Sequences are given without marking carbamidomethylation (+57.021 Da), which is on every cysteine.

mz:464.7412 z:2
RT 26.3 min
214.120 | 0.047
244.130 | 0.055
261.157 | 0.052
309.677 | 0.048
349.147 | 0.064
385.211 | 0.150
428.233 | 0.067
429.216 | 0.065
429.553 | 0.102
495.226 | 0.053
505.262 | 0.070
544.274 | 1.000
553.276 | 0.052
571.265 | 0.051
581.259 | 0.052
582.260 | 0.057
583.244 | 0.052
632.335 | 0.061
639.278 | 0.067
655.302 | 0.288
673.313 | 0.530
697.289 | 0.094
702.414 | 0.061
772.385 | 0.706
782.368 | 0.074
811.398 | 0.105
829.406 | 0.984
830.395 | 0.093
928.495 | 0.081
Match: VGVEPDANK (prob. 99%)
Modifications: none
Molecular formula: C39H65N11O15
Calculated mass: 927.4662 Da
Explained intensity: 77%
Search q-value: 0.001
Neutral mass: 927.468 Da
Order taken from the database: P5-A7
Assigned peaks: 244.130 [y2-NH3] | 261.157 [y2] | 385.211 [b4] | 429.216 [y4-H2O] | 544.274 [y5] | 655.302 [y6-H2O] | 673.313 [y6] | 772.385 [y7] | 782.368 [b8] | 811.398 [y8-H2O] | 829.406 [y8]

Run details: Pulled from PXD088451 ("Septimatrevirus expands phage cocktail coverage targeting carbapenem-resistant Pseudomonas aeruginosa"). Protease: trypsin. Acquired on timsTOF HT.